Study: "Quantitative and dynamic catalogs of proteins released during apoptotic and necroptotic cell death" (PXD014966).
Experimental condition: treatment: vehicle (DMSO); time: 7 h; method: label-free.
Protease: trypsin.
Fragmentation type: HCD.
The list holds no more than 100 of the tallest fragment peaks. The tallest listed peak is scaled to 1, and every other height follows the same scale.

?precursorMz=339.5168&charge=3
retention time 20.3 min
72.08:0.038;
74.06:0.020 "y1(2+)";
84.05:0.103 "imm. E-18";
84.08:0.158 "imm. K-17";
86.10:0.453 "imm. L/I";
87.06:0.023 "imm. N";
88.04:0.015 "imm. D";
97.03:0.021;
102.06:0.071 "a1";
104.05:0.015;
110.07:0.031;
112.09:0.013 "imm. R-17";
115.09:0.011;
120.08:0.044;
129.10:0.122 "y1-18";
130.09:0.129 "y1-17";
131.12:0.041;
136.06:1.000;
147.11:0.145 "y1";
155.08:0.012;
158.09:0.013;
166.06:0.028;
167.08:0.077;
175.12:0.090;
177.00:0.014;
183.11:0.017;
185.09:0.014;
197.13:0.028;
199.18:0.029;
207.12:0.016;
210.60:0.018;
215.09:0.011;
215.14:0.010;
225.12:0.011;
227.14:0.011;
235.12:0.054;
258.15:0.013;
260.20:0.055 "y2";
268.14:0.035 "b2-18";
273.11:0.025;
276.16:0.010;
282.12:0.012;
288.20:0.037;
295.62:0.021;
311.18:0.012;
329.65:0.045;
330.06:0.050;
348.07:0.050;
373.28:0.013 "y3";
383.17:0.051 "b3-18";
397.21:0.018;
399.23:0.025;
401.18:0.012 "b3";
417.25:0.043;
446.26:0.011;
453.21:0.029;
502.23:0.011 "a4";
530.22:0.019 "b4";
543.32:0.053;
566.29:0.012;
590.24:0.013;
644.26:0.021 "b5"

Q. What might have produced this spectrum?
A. ERDENLLK
Posterior probability: 99%

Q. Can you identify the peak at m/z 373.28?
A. Ion: y3. m/z: 373.28. Corresponds to the last 3 residues (LLK), charge 1+.

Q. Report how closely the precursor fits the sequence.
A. Using the theoretical m/z of 339.5172, one obtains an error of -1.2 ppm.